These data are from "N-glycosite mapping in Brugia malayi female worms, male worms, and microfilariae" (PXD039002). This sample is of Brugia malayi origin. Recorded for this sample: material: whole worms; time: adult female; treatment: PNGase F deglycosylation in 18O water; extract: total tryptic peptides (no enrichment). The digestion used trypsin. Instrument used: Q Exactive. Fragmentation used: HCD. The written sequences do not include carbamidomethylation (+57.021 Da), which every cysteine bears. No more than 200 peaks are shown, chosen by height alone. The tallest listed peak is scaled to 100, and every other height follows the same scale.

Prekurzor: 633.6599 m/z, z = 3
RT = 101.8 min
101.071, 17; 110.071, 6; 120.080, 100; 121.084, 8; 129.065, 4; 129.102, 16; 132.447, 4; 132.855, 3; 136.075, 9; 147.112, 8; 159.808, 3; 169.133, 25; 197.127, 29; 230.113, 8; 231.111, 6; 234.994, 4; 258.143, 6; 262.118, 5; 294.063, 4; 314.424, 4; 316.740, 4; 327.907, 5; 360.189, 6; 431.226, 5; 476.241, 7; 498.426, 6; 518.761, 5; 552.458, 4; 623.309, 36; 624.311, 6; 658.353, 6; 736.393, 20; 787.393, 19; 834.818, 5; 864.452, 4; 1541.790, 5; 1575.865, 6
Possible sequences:
* VPVYAQEFTQIFNSQK, probability 99%
Mods: none; Calculated mass: 1897.9574 Da; Organism: Brugia malayi
Ions assigned:
| m/z | ion |
|---|---|
| 120.080 | immonium F |
| 623.309 | y5 |
| 197.127 | b2 |
| 169.133 | a2 |
| 736.393 | y6 |
| 787.393 | b7 |
| 101.071 | immonium Q |
| 129.102 | y1-H2O |
| 136.075 | immonium Y |
| 147.112 | y1 |
| 121.084 | immonium F iso1 |
| 230.113 | y4-NH3^2+ |
| 476.241 | y4 |
| 258.143 | y2-NH3 |
| 658.353 | b6 |
| 624.311 | y5 iso1 |
| 360.189 | y6-NH3^2+ |
| 262.118 | internal-FN |
| 431.226 | internal-PVYA |
| 864.452 | y7 |